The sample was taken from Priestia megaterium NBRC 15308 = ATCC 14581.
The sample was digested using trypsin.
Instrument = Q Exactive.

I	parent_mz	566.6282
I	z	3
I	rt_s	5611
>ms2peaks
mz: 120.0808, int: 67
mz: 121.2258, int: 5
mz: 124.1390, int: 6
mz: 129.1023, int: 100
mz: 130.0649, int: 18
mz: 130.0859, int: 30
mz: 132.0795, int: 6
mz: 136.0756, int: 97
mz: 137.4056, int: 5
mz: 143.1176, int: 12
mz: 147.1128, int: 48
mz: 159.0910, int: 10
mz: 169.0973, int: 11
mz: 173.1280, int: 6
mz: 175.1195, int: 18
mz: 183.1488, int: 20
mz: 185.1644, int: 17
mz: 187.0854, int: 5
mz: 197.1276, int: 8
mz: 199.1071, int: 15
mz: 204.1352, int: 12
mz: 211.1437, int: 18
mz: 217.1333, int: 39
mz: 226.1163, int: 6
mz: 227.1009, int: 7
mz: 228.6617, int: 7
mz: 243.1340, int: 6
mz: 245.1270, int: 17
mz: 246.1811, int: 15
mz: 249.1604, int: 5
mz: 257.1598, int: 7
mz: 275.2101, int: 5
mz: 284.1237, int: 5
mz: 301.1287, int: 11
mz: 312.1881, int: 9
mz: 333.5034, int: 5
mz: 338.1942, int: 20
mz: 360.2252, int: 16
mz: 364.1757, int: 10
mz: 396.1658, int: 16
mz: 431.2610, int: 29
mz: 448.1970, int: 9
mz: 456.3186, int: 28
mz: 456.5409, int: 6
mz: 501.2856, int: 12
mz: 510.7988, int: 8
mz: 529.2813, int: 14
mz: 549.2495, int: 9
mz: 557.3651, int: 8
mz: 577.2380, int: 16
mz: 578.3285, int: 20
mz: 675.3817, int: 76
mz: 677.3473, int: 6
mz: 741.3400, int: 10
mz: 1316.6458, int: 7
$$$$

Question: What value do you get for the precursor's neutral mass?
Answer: It comes to 1696.863 Da, via (m/z − 1.00728) × 3.

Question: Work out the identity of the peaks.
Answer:
120.08  imm. F
129.10  y1-H2O
130.09  y1-NH3
136.08  imm. Y
147.11  y1
197.13  internal VP
217.13  internal PF-CO
245.13  internal PF
246.18  y2
301.13  internal HY
338.19  y7++
360.23  y4
396.17  b3-H2O
431.26  y5
448.20  internal FHY
577.24  b4
578.33  y6
675.38  y7

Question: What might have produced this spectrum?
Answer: EFHYISFVPFAGGVK
Match confidence: firm, 99%

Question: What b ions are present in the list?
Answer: b4.

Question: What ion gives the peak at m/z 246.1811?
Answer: Ion y2 is the peak at m/z 246.1811: the last 2 residues (VK), charge 1+.